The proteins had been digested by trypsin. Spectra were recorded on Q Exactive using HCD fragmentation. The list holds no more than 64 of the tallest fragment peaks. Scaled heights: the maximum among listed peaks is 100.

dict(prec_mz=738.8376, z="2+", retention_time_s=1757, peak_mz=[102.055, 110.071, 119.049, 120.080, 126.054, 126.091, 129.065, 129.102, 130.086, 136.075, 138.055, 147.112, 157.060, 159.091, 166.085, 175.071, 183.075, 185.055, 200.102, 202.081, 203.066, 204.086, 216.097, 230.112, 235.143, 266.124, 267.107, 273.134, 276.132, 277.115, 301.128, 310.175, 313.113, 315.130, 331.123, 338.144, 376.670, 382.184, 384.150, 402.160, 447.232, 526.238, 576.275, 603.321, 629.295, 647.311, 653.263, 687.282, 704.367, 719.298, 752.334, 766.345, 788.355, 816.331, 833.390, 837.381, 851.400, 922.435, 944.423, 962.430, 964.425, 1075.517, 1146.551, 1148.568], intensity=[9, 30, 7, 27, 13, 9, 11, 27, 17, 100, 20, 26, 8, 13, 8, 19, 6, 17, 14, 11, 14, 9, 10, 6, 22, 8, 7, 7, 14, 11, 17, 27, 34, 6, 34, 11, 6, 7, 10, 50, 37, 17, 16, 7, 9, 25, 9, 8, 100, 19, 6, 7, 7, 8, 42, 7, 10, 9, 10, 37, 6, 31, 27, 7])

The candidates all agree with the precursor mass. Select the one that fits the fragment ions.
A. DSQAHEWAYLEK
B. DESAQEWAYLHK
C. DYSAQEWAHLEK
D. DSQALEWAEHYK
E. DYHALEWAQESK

Answer: D

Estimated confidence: 0.90
Peaks accounted for:
imm(E) 102.06
imm(H) 110.07
y1-H2O+ 129.10
y1-NH3+ 130.09
imm(Y) 136.08
y1+ 147.11
imm(W) 159.09
a2+ 175.07
b2-H2O+ 185.06
int QA 200.10
b2+ 203.07
int SQ 216.10
int EH 267.11
int HY-CO 273.13
int HY 301.13
y2+ 310.18
b3-H2O+ 313.11
b3+ 331.12
int AEH 338.14
b4-H2O+ 384.15
b4+ 402.16
y3+ 447.23
y4+ 576.28
y5-H2O+ 629.30
y5+ 647.31
y6+ 833.39
y7-H2O+ 944.42
y7+ 962.43
y8+ 1075.52
y9+ 1146.55